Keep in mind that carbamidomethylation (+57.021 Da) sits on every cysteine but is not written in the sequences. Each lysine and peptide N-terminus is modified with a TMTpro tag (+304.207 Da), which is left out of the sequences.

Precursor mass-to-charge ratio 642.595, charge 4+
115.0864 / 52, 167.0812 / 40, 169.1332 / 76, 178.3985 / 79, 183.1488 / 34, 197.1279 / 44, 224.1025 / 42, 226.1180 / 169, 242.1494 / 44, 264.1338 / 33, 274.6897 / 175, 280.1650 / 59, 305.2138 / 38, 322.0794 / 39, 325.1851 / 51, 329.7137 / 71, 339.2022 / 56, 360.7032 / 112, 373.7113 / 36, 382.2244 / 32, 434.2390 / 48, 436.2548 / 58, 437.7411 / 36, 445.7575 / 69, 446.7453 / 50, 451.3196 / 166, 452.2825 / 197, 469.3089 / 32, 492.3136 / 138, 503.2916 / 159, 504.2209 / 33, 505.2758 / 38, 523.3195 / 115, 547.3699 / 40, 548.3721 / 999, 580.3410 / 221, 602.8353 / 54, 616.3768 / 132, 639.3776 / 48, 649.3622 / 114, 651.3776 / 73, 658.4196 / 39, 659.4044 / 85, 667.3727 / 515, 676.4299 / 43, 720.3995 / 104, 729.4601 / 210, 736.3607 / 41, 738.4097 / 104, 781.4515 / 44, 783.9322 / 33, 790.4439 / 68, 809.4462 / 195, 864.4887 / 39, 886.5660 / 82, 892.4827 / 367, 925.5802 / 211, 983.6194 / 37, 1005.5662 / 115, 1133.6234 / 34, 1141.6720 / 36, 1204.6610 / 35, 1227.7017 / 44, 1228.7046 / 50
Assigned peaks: [(503.29, "y4"), (616.38, "y5 +I"), (729.46, "y6 +L"), (925.58, "y8 +PV"), (1227.70, "y11 +SSQ"), (452.28, "b1 +F"), (523.32, "b2 +A"), (651.38, "b3 +Q"), (738.41, "b4 +S"), (809.45, "b5 +A"), (720.40, "b4-H2O"), (781.45, "a5"), (226.12, "internal APG"), (322.08, "internal PGS[+79.9663]"), (325.19, "internal QPV"), (305.21, "tag ion"), (1228.70, "y11 isotope")]
Best match: FAQSAPGS[+79.9663]PLSSQPVLITVQR, probable
PTMs: phosphorylation on S8
Chemical formula: C105[13C]7H185N28[15N]2O36P
Calculated monoisotopic mass: 2566.3481 Da
Explained intensity: 29%
Bond coverage: 10 of 20

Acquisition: The origin of the sample is Homo sapiens. Conditions of this sample: extract: phosphopeptide enrichment (Fe-NTA). The enzyme used for digestion was trypsin. Spectra from Orbitrap Fusion Lumos, fragmentation method HCD.